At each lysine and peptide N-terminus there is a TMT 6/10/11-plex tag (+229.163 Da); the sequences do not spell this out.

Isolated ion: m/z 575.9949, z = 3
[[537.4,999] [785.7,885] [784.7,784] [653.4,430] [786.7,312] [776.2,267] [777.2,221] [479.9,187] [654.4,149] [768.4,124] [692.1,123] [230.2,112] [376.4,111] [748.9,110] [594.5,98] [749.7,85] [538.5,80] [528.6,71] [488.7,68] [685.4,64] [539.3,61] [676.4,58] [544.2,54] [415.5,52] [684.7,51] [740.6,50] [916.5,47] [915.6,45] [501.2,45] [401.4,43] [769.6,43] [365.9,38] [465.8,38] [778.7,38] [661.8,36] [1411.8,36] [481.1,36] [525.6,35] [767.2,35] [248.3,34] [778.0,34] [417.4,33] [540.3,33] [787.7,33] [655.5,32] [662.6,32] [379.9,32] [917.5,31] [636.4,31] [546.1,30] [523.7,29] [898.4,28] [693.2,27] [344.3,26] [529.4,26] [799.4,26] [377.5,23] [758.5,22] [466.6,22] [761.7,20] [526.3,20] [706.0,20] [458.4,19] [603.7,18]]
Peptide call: NGKAEDNYK
Chance of being right: 99%
PTMs: only the fixed ones; Molecular formula: C67[13C]12H127N16[15N]3O23; Calculated mass: 1724.9666 Da; Precursor mass error: -2.1 ppm; Backbone bonds with an ion: 8 of 8; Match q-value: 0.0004; Neutral mass: 1724.963 Da
Identified fragments:
376.4  y1+
653.4  y3+
768.4  y4+
692.1  y8++
344.3  b1+
401.4  b2+
758.5  b3+
379.9  b3++
415.5  b4++
479.9  b5++
537.4  b6++
594.5  b7++
636.4  y3-NH3+
377.5  y1+ M+1
654.4  y3+ M+1

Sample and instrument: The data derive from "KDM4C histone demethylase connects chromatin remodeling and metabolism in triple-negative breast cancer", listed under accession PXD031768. The sample material stems from Homo sapiens. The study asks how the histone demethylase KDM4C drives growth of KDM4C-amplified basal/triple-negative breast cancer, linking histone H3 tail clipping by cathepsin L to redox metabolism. Digestion of the proteins employed trypsin. Acquisition details: instrument LTQ Orbitrap Velos, fragmentation CID. MS2 resolution: low (0.5 m/z tolerance).